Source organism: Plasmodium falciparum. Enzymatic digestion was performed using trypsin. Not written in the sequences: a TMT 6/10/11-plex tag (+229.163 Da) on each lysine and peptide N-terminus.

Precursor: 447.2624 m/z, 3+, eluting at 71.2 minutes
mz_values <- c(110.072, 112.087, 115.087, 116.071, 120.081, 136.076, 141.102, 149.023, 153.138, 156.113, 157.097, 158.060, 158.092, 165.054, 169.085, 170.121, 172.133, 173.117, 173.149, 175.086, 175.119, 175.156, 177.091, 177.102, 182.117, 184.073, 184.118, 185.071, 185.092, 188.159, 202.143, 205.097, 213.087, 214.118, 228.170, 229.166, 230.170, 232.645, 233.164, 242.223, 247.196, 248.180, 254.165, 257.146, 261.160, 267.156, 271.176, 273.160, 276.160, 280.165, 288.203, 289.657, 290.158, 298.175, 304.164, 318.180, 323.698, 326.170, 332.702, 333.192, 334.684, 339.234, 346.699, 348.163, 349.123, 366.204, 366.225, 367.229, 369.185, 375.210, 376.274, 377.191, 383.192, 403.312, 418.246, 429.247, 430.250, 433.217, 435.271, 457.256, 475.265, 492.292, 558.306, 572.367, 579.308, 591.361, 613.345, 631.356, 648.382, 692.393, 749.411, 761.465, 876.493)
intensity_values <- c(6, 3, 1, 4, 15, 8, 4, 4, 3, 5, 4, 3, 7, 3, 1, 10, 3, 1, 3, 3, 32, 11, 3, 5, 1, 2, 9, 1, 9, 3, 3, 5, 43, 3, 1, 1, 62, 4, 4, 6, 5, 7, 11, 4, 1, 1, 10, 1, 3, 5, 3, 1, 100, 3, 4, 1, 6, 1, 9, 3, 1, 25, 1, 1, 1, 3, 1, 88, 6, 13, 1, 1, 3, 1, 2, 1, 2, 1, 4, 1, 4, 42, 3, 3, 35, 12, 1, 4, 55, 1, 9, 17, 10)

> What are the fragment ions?
110.072 imm. H
112.087 imm. R-NH3
120.081 imm. F
157.097 internal-GV
158.092 y1-NH3
175.119 y1
177.102 internal-GF-CO
184.118 b1 2+
185.092 internal-PD-CO
205.097 internal-GF
213.087 internal-PD
214.118 internal-GVG
230.170 tag ion
232.645 b2 2+
233.164 internal-FL-CO
261.160 internal-FL
271.176 y2-NH3
288.203 y2
290.158 b3 2+
304.164 internal-VGF
318.180 internal-GFL
326.170 internal-PDI
339.234 a1
346.699 b4 2+
366.204 b5-H2O 2+
367.229 b1
375.210 b5 2+
383.192 internal-PDIG
418.246 y3-NH3
435.271 y3
475.265 y4-NH3
492.292 y4
579.308 b3
591.361 y5
631.356 y6-NH3
648.382 y6
692.393 b4
749.411 b5
761.465 y7
876.493 y8

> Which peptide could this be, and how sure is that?
HPDIGVGFLR [0.99]

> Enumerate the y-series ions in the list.
y1, y2, y3, y4, y5, y6, y7 and y8.

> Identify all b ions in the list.
b1, b2, b3, b4 and b5.

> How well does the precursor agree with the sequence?
By calculation the m/z is 447.2610, which means an error of +3.2 ppm.

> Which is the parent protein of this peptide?
40S ribosomal protein S19 (PF3D7_0422400, Q8IFP2), residues 90 to 99.